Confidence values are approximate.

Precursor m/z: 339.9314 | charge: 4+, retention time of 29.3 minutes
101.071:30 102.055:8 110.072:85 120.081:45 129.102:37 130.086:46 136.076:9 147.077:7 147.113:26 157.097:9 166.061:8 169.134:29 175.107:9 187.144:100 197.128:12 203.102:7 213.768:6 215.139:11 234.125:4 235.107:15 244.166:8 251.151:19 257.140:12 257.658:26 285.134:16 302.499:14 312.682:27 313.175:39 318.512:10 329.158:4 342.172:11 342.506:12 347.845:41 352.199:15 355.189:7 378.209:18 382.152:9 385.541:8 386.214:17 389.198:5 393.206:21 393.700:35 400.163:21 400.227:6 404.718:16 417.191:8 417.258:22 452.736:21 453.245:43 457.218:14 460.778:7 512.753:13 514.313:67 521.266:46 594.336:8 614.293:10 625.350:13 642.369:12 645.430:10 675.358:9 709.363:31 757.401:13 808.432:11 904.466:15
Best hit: TTLHFDQPNRK
Match confidence: 99%
Alternatives: none
Modifications: none
Theoretical neutral mass: 1355.6946 Da
Matched intensity: 67%
Cleavages seen: 8 of 10
Observed mass: 1355.696 Da
Ions assigned: y1 +K = 147.113 | y3 +NR = 417.258 | y4 +P = 514.313 | y4²⁺ = 257.658 | y5 +Q = 642.369 | y6 +D = 757.401 | y7 +F = 904.466 | y7²⁺ = 452.736 | y8²⁺ +H = 521.266 | y8³⁺ = 347.845 | y9³⁺ +L = 385.541 | b2 +TT = 203.102 | b4 +LH = 453.245 | y1-H2O = 129.102 | y1-NH3 = 130.086 | y3-NH3 = 400.227 | y5-NH3²⁺ = 313.175 | y8-NH3²⁺ = 512.753 | a2 = 175.107 | internal-TL-CO = 187.144 | internal-TL-H2O = 197.128 | internal-TL = 215.139 | internal-LH = 251.151 | internal-HF-CO = 257.140 | internal-HF = 285.134 | internal-TLH = 352.199 | internal-HFD = 400.163 | immonium Q = 101.071 | immonium H = 110.072 | immonium F = 120.081

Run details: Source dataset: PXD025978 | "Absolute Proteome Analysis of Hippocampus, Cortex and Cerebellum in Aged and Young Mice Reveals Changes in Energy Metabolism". Species: Mus musculus. The protease here was trypsin. Mass spectrometer Q Exactive HF, fragmentation HCD.